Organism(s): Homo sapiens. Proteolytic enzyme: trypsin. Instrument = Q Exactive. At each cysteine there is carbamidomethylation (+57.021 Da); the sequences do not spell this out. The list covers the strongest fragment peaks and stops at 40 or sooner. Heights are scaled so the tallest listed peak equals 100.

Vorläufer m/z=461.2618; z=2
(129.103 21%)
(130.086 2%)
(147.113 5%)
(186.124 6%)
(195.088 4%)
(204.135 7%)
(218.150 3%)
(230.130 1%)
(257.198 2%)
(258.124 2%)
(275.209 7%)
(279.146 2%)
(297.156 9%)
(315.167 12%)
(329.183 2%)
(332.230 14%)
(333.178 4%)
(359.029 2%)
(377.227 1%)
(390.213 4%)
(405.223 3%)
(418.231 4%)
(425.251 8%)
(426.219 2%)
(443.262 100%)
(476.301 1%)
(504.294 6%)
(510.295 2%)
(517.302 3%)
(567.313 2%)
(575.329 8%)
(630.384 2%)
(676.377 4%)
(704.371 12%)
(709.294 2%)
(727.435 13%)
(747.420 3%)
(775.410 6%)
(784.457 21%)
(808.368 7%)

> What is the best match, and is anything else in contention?
- HGPLVAEAK: 0.99

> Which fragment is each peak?
147.113 y1, 218.150 y2, 418.231 y4, 517.302 y5, 630.384 y6, 727.435 y7, 784.457 y8, 195.088 b2, 405.223 b4, 504.294 b5, 575.329 b6, 704.371 b7, 775.410 b8, 129.103 y1-H2O, 130.086 y1-NH3, 329.183 y3-H2O, 377.227 a4, 476.301 a5, 676.377 a7, 747.420 a8, 510.295 internal PLVAE

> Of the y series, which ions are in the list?
y1, y2, y4, y5, y6, y7 and y8.

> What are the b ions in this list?
b2, b4, b5, b6, b7 and b8.

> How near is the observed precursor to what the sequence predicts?
Referenced to the computed m/z of 461.2613, the error is +1.2 ppm.